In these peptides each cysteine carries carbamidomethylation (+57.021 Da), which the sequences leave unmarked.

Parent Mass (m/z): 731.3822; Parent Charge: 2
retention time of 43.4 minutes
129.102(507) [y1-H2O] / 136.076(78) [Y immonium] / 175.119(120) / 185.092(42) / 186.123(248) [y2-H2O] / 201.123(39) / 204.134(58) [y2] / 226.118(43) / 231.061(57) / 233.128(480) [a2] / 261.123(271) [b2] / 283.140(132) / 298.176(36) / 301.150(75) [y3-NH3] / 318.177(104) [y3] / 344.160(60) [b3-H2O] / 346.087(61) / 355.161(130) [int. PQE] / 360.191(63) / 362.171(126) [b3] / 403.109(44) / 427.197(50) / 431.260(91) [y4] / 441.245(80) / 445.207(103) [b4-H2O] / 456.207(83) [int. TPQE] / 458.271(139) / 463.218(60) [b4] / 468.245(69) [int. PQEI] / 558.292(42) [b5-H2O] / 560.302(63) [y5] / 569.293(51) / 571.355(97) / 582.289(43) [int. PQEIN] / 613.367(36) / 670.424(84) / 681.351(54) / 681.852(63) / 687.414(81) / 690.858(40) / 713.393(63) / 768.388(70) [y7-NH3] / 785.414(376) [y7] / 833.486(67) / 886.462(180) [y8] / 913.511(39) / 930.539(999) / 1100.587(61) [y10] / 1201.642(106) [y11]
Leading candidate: PYTTITPQEINGK
Reliability: 99%
Next best: none found
Mods: none; Monoisotopic mass: 1460.7511 Da; Precursor mass error: -0.9 ppm; Source protein: Alpha-actinin-1 (ACTN1, P12814); Neutral mass: 1460.750 Da; Stretches of unproven order: P1-Y2, P7-Q8, G12-K13

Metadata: Sample organism: Homo sapiens. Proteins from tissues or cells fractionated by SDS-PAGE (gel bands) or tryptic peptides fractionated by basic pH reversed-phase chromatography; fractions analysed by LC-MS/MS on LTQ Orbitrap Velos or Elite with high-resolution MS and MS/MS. MS/MS fragmentation: HCD.